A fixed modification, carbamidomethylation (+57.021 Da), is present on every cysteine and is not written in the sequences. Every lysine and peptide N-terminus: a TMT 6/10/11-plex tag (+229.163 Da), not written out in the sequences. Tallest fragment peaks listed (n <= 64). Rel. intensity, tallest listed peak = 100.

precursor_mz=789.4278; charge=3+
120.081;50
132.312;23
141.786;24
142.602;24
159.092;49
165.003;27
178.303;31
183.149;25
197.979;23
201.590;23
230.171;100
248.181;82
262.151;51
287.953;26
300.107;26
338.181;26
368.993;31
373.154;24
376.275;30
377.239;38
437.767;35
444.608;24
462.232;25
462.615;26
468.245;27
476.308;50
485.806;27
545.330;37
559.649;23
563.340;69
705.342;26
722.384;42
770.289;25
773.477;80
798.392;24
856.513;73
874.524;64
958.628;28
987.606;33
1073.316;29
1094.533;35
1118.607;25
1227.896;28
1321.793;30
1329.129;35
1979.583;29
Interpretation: FVSPLTLVADEGWFIAESR [very strong]
Modified residues: only the fixed ones; Error: +4.0 ppm; Bonds covered: 10 of 18; Protein match: Glycerophosphocholine cholinephosphodiesterase ENPP6 (Enpp6, Q8BGN3); Residues: 315-333; Observed mass: 2365.262 Da
Fragment matches:
| m/z | ion |
|---|---|
| 230.171 | tag ion |
| 773.477 | b(5) |
| 856.513 | b(6)-H2O |
| 563.340 | b(3) |
| 874.524 | b(6) |
| 262.151 | y(2) |
| 476.308 | b(2) |
| 120.081 | imm. F |
| 159.092 | imm. W |
| 722.384 | y(6) |
| 377.239 | b(1) |
| 545.330 | b(3)-H2O |
| 1094.533 | y(9) |
| 987.606 | b(7) |
| 462.232 | y(4) |
| 373.154 | internal EGW |

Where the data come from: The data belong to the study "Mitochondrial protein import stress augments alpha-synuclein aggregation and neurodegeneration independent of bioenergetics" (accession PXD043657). The sample was prepared from Mus musculus. Conditions of this sample: material: spinal cord, Triton X-100 insoluble fraction; extract: 0.5% Triton X-100 insoluble fraction. The peptides result from digestion with trypsin. MS used: Orbitrap Fusion Lumos.